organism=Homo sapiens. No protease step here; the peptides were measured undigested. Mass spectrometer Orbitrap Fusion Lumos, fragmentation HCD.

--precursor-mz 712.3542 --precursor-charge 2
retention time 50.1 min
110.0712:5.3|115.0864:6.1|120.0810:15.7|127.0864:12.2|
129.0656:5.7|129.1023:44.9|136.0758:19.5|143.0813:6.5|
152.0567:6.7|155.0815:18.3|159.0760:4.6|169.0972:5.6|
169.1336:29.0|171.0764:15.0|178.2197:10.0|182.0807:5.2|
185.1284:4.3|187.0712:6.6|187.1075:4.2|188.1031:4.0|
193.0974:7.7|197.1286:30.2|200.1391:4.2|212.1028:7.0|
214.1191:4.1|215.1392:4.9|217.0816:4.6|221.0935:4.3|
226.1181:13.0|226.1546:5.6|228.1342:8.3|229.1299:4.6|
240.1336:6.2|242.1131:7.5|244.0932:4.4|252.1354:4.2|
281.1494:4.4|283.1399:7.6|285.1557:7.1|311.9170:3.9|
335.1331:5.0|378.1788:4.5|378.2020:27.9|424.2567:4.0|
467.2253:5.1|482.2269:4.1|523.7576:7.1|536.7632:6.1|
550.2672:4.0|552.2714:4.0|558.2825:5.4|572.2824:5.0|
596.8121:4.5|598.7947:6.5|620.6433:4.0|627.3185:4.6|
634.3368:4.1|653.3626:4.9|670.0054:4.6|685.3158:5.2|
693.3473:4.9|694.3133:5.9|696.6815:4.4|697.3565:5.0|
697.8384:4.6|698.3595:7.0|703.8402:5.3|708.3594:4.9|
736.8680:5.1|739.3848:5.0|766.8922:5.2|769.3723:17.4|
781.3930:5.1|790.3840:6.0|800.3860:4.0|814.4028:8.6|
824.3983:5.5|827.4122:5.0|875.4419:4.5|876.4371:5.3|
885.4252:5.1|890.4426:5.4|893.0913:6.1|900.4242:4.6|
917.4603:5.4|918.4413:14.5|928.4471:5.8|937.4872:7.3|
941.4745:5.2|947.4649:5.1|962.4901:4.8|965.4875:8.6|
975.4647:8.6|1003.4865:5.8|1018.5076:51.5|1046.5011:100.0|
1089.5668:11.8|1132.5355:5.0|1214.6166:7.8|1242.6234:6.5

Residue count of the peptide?
Residue count: 14.

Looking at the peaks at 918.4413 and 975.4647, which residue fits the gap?
Observed difference: 57.0234. Matching residue: glycine (G). Residue mass: 57.0215.

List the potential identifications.
GNYAERVGAGAPVY (0.99)

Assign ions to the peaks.
ion	m/z
b11	1046.5011
a11	1018.5076
y3	378.2020
imm Y	136.0758
b9	918.4413
int. GAP	226.1181
y11	1089.5668
b10	975.4647
int. VGA	228.1342
int. VGAG	285.1557
b11²⁺	523.7576
b13	1242.6234
b7	790.3840
a9	890.4426
parent-NH3²⁺	703.8402
y1	182.0807
a10	947.4649
b3	335.1331
b12²⁺	572.2824
b9-H2O	900.4242
y2	281.1494

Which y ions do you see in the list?
y1, y2, y3 and y11.

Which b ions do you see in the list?
b3, b7, b9, b10, b11, b12 and b13.

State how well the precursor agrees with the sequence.
The mass error is +3.3 ppm, as the calculated m/z is 712.3519.